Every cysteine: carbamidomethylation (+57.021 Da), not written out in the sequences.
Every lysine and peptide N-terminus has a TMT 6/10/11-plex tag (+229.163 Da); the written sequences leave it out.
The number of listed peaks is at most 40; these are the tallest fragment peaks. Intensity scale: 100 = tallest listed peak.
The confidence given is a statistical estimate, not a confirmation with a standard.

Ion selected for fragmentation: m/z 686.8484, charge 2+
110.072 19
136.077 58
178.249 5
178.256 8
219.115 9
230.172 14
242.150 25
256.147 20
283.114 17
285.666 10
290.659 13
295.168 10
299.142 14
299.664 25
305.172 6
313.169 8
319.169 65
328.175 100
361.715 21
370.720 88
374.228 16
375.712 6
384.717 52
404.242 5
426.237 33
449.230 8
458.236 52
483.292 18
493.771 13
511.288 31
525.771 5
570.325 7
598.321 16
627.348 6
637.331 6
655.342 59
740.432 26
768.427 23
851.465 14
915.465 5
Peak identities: 295.168 y2 +YI | 458.236 y3 +Y | 374.228 b2 +SG | 511.288 b3 +H | 598.321 b4 +S | 655.342 b5 +G | 328.175 b5^2 | 768.427 b6 +I | 384.717 b6^2 | 915.465 b7 +M[Oxidation] | 637.331 b5-H2O | 319.169 b5-H2O^2 | 375.712 b6-H2O^2 | 851.465 b7-CH4SO | 449.230 b7-H2O^2 | 483.292 a3 | 570.325 a4 | 627.348 a5 | 740.432 a6 | 110.072 immonium H | 136.077 immonium Y | 230.172 intact tag
Possible peptides: {"SGHSGIM[Oxidation]YYI": "very high, 99%"}
Formula: C59[13C]4H94N13[15N]O18S
Matched intensity: 65%
Bonds covered: 7 of 9
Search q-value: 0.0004
Protein: Transcriptional regulator, BadM/Rrf2 family (Dhaf_1145, B8G0Y9)
Location: 138-147
Protein's organism: Desulfitobacterium hafniense

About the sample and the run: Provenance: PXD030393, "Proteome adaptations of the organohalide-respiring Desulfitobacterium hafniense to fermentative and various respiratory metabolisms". Taxon: Desulfitobacterium hafniense DCB-2. Sample details: strain: DCB-2; material: cells; extract: OFF-Gel peptide fraction; fraction: 09. Peptides were generated by digestion with trypsin. Fragment spectra were generated by HCD and measured on Orbitrap Fusion Lumos.